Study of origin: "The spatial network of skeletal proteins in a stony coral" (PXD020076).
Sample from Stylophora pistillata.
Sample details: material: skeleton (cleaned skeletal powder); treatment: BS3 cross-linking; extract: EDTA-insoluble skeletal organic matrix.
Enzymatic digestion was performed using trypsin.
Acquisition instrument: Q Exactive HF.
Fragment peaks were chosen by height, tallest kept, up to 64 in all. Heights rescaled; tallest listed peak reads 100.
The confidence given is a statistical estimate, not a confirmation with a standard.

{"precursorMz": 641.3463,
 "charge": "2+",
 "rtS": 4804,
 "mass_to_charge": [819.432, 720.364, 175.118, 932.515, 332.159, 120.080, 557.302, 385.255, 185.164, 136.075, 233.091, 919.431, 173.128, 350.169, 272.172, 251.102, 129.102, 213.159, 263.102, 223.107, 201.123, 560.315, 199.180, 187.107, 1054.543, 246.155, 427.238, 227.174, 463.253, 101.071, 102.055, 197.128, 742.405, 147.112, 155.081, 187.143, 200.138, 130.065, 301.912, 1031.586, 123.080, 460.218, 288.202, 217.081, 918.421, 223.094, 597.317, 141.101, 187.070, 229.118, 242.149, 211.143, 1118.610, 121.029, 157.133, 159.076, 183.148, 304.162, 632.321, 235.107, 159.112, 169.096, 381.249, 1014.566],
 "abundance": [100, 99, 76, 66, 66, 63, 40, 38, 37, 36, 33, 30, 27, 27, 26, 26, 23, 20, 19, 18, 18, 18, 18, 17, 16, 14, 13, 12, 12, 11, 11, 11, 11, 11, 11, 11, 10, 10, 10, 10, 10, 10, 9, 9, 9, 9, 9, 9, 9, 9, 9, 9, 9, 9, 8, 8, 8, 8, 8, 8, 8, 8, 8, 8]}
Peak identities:
175.118,y1 +R
272.172,y2 +P
385.255,y3 +I
557.302,y5 +GD
720.364,y6 +Y
819.432,y7 +V
932.515,y8 +I
1031.586,y9 +V
1118.610,y10 +S
251.102,b2 +YS
350.169,b3 +V
463.253,b4 +I
1014.566,y9-NH3
233.091,b2-H2O
332.159,b3-H2O
223.107,a2
159.112,internal SV-CO
169.096,internal SV-H2O
183.148,internal IP-CO
185.164,internal VI-CO
187.107,internal SV
201.123,internal DI-CO
211.143,internal IP
213.159,internal VI
229.118,internal DI
136.075,Imm-Y
Top candidate: YSVIVYGDIPR (prob. 0.99)
Modifications: none
Elemental formula: C60H92N14O17
Calculated monoisotopic mass: 1280.6765 Da
Mass error: +1.2 ppm
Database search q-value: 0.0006
Source protein: Collagen alpha-4(VI) chain (Col6a4, A0A2B4S7W0)
Protein positions: 8956-8966
Species: Stylophora pistillata
Residues the ladder does not order: G7-D8